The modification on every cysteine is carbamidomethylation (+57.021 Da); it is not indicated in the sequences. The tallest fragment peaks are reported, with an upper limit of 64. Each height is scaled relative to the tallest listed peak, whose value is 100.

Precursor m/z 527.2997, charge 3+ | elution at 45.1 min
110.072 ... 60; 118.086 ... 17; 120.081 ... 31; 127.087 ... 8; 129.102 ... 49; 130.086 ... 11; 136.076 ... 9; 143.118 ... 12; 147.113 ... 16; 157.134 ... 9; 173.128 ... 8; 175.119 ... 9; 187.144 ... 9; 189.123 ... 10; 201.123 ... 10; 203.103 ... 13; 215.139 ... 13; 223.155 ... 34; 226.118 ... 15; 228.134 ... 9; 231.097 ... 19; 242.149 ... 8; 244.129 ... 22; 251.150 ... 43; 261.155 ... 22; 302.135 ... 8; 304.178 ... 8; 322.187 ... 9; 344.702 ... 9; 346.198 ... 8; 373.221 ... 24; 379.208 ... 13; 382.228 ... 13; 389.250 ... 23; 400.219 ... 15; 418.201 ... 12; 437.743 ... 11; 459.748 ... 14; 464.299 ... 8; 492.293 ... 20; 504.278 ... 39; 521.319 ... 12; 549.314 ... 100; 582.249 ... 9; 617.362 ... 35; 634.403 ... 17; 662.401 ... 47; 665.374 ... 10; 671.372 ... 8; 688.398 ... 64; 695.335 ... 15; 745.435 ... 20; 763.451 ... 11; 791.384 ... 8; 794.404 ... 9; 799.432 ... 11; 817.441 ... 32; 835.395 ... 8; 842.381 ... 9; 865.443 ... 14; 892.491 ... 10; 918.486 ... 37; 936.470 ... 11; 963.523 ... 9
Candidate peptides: {"HLAGLGLTEAIDKNK": 0.99}
PTMs: none
Explained intensity: 80%
From protein: Serpin H1 (SERPINH1, P50454)
Taxon: Homo sapiens
Precursor neutral mass: 1578.877 Da
Ions assigned:
y1: 147.113
y2: 261.155
y3: 389.250
y4: 504.278
y5: 617.362
y6: 688.398
y6^2+: 344.702
y7: 817.441
y8: 918.486
y8^2+: 459.748
y13^2+: 665.374
b2: 251.150
b3: 322.187
b4: 379.208
b5: 492.293
b6: 549.314
b7: 662.401
b8: 763.451
b8^2+: 382.228
b9: 892.491
b10: 963.523
y1-18: 129.102
y1-17: 130.086
y2-17: 244.129
y6-17: 671.372
y7-18: 799.432
y7-18^2+: 400.219
b3-18: 304.178
b8-18: 745.435
b8-18^2+: 373.221
b9-18^2+: 437.743
a2: 223.155
a5: 464.299
a6: 521.319
a7: 634.403
int(LT-28): 187.144
int(TE-28): 203.103
int(LT): 215.139
int(GLG): 228.134
int(TE): 231.097
int(LAG): 242.149
int(TEA): 302.135
immonium H: 110.072

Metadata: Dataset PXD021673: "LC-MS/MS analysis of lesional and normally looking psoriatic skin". The sample comes from Homo sapiens. Recorded for this sample: material: healthy skin; clinical group: healthy volunteer. Proteolytic enzyme: trypsin. Fragmentation by HCD; spectra measured on Q Exactive.